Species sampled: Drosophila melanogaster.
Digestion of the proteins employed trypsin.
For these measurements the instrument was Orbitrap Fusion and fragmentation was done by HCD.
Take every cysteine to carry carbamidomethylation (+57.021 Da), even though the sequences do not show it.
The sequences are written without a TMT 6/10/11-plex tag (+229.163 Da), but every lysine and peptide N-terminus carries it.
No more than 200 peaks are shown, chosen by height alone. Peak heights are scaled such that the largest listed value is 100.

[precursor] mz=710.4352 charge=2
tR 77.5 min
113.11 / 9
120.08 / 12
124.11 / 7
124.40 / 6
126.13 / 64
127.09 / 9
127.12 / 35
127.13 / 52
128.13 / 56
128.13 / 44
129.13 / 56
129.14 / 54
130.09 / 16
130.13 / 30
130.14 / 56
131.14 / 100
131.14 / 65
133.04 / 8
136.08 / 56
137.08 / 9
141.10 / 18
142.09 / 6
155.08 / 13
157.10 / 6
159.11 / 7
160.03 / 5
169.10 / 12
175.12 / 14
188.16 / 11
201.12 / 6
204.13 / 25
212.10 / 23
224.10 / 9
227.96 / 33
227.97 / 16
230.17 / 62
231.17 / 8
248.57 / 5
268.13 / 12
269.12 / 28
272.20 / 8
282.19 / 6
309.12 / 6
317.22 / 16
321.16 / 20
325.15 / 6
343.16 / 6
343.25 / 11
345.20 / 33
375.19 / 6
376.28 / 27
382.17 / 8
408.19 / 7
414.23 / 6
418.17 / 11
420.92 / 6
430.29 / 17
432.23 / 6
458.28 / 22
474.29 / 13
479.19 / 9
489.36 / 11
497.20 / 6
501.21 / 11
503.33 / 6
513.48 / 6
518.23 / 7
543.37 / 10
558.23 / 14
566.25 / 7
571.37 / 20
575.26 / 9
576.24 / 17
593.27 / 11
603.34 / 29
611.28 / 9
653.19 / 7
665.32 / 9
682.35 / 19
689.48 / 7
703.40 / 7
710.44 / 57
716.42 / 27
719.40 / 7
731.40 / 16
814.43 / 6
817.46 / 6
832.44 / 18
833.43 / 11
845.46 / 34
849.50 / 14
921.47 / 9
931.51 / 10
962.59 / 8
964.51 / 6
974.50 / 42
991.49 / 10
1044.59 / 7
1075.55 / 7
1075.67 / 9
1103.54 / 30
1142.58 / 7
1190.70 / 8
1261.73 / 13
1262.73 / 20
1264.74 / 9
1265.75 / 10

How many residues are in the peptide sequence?
Number of residues: 8.

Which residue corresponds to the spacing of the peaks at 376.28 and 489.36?
The observed gap, 113.08, agrees with the residue mass of leucine or isoleucine (L/I), 113.08.

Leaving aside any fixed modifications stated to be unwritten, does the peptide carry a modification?
No modification to report.

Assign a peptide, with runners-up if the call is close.
* DLLCTVLK | confident

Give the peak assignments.
126.13 reporter ion; 127.12 reporter ion; 127.13 reporter ion; 128.13 reporter ion; 128.13 reporter ion; 129.13 reporter ion; 129.14 reporter ion; 130.13 reporter ion; 130.14 reporter ion; 131.14 reporter ion; 131.14 reporter ion; 133.04 Imm-C(cam); 230.17 intact tag; 231.17 intact tag iso1; 345.20 b1; 376.28 y1; 430.29 a2; 458.28 b2; 489.36 y2; 543.37 a3; 571.37 b3; 689.48 y4; 703.40 a4; 710.44 prec^2; 731.40 b4; 814.43 b5-H2O; 832.44 b5; 849.50 y5; 931.51 b6; 962.59 y6; 1044.59 b7; 1075.67 y7

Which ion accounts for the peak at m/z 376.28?
The identity of the m/z 376.28 peak is y1: the last residue (K), charge 1+.